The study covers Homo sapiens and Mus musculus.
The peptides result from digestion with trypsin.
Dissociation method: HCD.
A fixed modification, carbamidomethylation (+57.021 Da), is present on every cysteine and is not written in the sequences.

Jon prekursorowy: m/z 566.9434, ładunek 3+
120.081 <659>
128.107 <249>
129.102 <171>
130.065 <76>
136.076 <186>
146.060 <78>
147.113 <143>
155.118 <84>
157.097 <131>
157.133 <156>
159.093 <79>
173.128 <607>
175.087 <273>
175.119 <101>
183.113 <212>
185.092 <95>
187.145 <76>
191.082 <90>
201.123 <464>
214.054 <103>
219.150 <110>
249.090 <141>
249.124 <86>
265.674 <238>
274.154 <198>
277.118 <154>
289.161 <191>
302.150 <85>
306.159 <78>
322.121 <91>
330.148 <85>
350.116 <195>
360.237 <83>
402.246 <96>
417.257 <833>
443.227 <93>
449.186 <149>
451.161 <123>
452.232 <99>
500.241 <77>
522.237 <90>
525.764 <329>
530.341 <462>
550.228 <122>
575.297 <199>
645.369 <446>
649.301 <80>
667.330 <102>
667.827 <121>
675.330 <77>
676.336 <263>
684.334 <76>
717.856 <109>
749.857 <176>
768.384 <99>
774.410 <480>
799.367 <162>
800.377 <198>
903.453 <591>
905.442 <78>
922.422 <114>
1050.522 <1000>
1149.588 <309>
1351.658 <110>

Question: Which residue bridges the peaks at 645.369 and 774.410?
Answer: The separation is 129.041, consistent with glutamate (E) at residue mass 129.043.

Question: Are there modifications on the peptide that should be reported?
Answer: Yes. To be listed: oxidation on M3 and oxidation on W4.

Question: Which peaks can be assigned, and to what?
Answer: 147.113 y1 | 360.237 y3 | 417.257 y4 | 530.341 y5 | 265.674 y5^2 | 645.369 y6 | 774.410 y7 | 903.453 y8 | 452.232 y8^2 | 1050.522 y9 | 525.764 y9^2 | 1149.588 y10 | 575.297 y10^2 | 1351.658 y11 | 676.336 y11^2 | 749.857 y12^2 | 500.241 y12^3 | 800.377 y13^2 | 201.123 b2 | 550.228 b4 | 649.301 b5 | 129.102 y1-H2O | 443.227 y8-H2O^2 | 667.330 y11-H2O^2 | 667.827 y11-NH3^2 | 717.856 y12-CH4SO^2 | 183.113 b2-H2O | 330.148 b3-H2O | 173.128 a2 | 522.237 a4 | 249.090 int. TM[Oxidation] | 249.124 int. FE-CO | 274.154 int. W[Oxidation]V-CO | 277.118 int. FE | 302.150 int. W[Oxidation]V | 322.121 int. M[Oxidation]W[Oxidation]-CO | 350.116 int. M[Oxidation]W[Oxidation] | 449.186 int. M[Oxidation]W[Oxidation]V | 451.161 int. TM[Oxidation]W[Oxidation] | 120.081 Imm-F | 159.093 Imm-W

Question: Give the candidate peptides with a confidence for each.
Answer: VTM[Oxidation]W[Oxidation]VFEEDIGGRK (90%)